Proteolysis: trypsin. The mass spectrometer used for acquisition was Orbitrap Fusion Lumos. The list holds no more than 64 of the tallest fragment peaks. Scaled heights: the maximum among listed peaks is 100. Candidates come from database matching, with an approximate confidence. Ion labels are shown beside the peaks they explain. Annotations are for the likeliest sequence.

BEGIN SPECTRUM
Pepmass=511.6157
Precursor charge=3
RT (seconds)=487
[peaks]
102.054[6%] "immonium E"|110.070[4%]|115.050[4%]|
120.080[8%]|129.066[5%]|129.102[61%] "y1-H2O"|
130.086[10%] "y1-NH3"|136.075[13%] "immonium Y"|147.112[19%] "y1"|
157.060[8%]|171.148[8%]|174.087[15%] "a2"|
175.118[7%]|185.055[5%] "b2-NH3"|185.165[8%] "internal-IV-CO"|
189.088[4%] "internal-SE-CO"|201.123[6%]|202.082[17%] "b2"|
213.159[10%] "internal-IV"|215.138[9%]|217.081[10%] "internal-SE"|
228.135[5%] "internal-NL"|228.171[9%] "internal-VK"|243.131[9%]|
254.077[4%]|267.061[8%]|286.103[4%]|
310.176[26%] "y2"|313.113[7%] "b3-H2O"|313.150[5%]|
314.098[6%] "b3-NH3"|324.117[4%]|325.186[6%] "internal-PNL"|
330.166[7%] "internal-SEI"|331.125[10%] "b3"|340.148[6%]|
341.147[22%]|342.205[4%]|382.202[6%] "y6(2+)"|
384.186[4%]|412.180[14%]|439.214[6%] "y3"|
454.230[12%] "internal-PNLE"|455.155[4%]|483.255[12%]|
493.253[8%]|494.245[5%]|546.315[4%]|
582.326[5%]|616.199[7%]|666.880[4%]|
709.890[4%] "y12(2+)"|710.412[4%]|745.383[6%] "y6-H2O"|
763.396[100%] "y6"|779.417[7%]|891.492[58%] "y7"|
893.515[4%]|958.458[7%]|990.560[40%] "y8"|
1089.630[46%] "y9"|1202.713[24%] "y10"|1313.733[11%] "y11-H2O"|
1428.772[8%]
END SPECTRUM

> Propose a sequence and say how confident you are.
NSEIVVKPNLEYK
P(correct): 99%

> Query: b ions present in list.
b2 and b3.

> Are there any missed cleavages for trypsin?
Zero missed sites.

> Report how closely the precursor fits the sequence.
The mass error is +0.4 ppm, as the calculated m/z is 511.6155.

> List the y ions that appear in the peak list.
y1, y2, y3, y6, y7, y8, y9, y10 and y12.